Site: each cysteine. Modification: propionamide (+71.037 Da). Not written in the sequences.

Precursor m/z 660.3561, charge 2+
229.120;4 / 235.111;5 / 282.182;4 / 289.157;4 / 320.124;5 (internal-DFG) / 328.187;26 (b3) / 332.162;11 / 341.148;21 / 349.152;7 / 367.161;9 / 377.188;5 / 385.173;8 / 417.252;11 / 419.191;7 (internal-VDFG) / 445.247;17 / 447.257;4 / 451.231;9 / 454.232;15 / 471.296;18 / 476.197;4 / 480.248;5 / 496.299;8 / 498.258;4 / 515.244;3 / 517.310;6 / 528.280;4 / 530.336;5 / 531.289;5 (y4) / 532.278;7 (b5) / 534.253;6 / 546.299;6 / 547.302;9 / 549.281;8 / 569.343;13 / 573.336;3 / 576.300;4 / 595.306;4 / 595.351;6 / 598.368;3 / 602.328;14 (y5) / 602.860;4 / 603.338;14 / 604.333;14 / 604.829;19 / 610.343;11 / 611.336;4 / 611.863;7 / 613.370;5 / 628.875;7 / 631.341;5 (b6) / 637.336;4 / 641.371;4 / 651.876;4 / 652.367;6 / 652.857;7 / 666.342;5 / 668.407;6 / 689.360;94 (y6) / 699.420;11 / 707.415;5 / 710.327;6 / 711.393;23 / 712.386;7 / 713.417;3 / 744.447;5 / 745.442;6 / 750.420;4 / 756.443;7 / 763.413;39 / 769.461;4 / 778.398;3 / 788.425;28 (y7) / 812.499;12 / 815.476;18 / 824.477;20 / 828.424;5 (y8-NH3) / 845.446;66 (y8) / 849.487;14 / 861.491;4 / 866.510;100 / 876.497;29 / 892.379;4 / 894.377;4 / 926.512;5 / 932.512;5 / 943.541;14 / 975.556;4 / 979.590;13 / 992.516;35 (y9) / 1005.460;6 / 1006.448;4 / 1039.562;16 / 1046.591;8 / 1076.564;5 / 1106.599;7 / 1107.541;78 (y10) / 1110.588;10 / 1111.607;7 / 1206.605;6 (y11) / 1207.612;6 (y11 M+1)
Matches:
1. LVDFGVSAQLDR (99%)
Mods: none | Molecular formula: C58H94N16O19 | Precursor mass error: +7.2 ppm | Intensity explained: 32% | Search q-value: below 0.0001 | Residues whose order the peaks leave open: Q9-R12

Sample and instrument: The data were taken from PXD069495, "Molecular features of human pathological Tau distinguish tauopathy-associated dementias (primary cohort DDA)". Organism: Homo sapiens. Experimental condition: material: cerebral cortex; clinical group: chronic traumatic encephalopathy; extract: sarkosyl-insoluble fraction. Proteins were cut into peptides with trypsin. The measurements were made on timsTOF Pro.